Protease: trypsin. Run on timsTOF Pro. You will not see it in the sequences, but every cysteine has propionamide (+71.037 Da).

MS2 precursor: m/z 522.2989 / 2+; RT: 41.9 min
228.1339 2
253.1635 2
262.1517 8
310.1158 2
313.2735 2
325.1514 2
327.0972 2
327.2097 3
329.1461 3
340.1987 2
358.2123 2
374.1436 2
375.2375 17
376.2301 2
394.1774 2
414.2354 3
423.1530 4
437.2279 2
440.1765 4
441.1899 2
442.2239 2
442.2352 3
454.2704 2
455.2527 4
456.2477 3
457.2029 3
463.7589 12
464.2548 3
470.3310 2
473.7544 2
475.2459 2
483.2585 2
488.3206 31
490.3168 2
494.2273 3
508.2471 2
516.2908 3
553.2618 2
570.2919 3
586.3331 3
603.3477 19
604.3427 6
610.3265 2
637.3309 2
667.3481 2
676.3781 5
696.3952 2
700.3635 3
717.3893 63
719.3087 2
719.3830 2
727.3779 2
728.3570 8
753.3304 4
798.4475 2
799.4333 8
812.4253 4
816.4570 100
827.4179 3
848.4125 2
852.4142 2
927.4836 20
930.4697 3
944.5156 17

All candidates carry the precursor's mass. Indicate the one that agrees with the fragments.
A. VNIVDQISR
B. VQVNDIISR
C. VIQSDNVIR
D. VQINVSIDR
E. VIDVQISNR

The answer is B.

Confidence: 0.99
Matched peaks: b2 (228.1339), y2 (262.1517), int(VND) (329.1461), y3-NH3 (358.2123), y3 (375.2375), int(NDII) (456.2477), int(QVND) (457.2029), y8-H2O^2 (463.7589), y8-NH3^2 (464.2548), y4 (488.3206), y5 (603.3477), y6-NH3 (700.3635), y6 (717.3893), y7-H2O (798.4475), y7-NH3 (799.4333), y7 (816.4570), y8-NH3 (927.4836), y8 (944.5156)